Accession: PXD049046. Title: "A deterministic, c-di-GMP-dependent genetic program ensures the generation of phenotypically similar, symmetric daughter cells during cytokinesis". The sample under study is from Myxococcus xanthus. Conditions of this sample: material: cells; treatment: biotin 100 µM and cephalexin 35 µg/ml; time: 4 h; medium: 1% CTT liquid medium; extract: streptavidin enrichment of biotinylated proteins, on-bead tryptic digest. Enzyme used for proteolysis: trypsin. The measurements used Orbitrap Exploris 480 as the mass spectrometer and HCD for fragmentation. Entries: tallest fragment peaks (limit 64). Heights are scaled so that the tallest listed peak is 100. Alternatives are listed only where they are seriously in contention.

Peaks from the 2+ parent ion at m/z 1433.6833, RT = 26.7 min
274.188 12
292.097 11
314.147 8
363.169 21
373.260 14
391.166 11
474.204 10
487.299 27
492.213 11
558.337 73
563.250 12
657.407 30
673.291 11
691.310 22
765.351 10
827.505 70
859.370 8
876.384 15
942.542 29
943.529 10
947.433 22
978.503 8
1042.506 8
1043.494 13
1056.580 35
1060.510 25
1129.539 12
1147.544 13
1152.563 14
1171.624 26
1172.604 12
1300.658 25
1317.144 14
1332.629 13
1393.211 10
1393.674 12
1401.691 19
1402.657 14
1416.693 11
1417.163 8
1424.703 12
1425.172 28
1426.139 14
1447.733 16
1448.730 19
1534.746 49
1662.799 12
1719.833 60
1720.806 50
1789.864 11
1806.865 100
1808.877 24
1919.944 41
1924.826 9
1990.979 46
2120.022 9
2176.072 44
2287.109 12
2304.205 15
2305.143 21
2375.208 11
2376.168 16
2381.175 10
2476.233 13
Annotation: y2 +VR (274.188), y3 +V (373.260), y4 +N (487.299), y5 +A (558.337), y6 +V (657.407), y8 +GL (827.505), y9 +N(+0.98) (942.542), y10 +N (1056.580), y11 +D (1171.624), y12 +E (1300.658), y13 +F (1447.733), y14 +S (1534.746), y15 +Q (1662.799), y16 +G (1719.833), y17 +S (1806.865), y18 +L (1919.944), y19 +A (1990.979), y21 +GQ (2176.072), y22^2 +Q (1152.563), y24 +TA (2476.233), b3 +M(+15.99)SG (292.097), b4 +V (391.166), b5 +T (492.213), b6 +A (563.250), b7 +Q (691.310), b9 +GQ (876.384), b10 +A (947.433), b11 +L (1060.510), b12 +S (1147.544), b14 +GQ (1332.629), b19 (1924.826), y17-NH3 (1789.864), y22-NH3 (2287.109), b5-H2O (474.204), b7-H2O (673.291), b9-NH3 (859.370), b11-H2O (1042.506), b11-NH3 (1043.494), b12-H2O (1129.539), a4 (363.169), prec-CH4SO^2 (1401.691), prec-H2O^2 (1424.703), prec-NH3^2 (1425.172), internal QGQ (314.147), y13 M+1 (1448.730)
Possible identities:
1. M(+15.99)SGVTAQGQALSGQSFEDNN(+0.98)GLVANVVR | 0.98
Formula: C118H192N36O45S | Monoisotopic mass: 2865.3563 Da | Precursor mass error: -1.5 ppm | Bonds covered: 22 of 27 | Measured neutral mass: 2865.352 Da | Order not shown by the fragments: M1-G3, G8-Q9, G21-L22, V27-R28